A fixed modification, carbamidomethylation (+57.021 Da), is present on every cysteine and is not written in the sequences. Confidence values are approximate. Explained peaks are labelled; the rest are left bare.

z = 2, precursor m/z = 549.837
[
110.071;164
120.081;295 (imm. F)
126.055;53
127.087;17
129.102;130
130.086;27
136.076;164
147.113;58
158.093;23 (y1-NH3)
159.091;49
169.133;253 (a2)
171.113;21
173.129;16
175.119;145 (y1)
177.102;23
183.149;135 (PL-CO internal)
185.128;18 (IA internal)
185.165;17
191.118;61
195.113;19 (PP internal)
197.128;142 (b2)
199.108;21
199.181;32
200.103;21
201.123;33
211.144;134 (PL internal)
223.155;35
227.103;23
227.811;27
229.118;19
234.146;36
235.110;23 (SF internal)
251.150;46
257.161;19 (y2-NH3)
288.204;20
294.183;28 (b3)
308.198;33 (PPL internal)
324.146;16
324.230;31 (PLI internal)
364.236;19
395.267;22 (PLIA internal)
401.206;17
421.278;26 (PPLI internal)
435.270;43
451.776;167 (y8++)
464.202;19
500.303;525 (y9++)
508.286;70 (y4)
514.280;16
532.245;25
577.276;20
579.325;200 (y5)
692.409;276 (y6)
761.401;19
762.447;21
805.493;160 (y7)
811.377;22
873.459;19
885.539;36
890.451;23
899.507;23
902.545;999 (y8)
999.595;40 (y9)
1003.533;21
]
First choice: VPPLIASFVR, probability 99%
PTMs: none | Calculated monoisotopic mass: 1097.6597 Da | From protein: Glutathione S-transferase omega-1 (Gsto1, O09131) | Species: Mus musculus | Precursor neutral mass: 1097.659 Da | Order not fixed by the main ion series: S7-V9

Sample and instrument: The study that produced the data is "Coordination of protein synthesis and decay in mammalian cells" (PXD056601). The sample material stems from Mus musculus. The sample was digested using trypsin. Peptides were fragmented with HCD and the spectra were recorded on Orbitrap Exploris 480.